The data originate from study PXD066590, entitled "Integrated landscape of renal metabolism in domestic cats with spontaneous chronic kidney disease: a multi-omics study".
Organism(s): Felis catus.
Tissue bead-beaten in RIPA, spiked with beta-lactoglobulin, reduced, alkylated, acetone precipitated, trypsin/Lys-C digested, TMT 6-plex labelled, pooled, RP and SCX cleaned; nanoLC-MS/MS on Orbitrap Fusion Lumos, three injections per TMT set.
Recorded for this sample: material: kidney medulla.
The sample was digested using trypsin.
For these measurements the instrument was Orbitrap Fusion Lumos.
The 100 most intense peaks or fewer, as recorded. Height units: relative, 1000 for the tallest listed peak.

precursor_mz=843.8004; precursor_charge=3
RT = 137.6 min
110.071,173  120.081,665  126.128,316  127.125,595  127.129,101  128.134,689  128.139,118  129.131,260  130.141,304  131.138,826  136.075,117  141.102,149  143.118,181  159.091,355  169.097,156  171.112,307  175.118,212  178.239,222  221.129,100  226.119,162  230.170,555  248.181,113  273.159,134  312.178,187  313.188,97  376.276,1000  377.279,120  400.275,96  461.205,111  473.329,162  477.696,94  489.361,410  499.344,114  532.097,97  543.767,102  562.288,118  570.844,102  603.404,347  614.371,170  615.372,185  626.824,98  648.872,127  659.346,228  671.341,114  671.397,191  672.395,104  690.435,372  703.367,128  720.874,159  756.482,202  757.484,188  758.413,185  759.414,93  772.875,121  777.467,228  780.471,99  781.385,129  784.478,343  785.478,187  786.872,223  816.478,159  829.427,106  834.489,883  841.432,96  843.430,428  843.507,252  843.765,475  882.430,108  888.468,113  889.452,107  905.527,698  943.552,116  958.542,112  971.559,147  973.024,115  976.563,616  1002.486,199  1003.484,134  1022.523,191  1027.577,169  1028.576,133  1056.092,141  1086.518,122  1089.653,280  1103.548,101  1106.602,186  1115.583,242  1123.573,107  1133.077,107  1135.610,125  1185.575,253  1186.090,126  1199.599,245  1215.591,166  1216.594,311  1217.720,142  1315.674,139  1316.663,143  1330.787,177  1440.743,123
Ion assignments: 376.28 (y1 +K[TMT6plex]), 489.36 (y2 +L), 603.40 (y3 +N), 690.44 (y4 +S), 777.47 (y5 +S), 834.49 (y6 +G), 905.53 (y7 +A), 976.56 (y8 +A), 1089.65 (y9 +I), 1217.72 (y10 +Q), 1330.79 (y11 +I), 1027.58 (y18(2+)), 1056.09 (y19(2+) +G), 1106.60 (y20(2+) +T), 171.11 (b2 +VA), 1086.52 (b11), 543.77 (b11(2+)), 1199.60 (b12 +L), 1440.74 (b14 +IQ), 720.87 (b14(2+)), 816.48 (y6-H2O), 958.54 (y8-H2O), 143.12 (a2), 313.19 (int QIA), 110.07 (imm H), 120.08 (imm F), 230.17 (tag ion), 126.13 (reporter ion), 127.13 (reporter ion), 127.13 (reporter ion), 128.13 (reporter ion), 128.14 (reporter ion), 129.13 (reporter ion), 130.14 (reporter ion), 131.14 (reporter ion), 377.28 (y1 isotope)
Match: VAFTGSTEVGHLIQIAAGSSNLK[TMT6plex]
Probability: 0.99
Not ruled out: none
Mods: a TMT 6/10/11-plex tag on K23; Error: -0.3 ppm; Share of listed intensity explained: 53%; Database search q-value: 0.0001; Species: Felis catus; Neutral mass: 2528.379 Da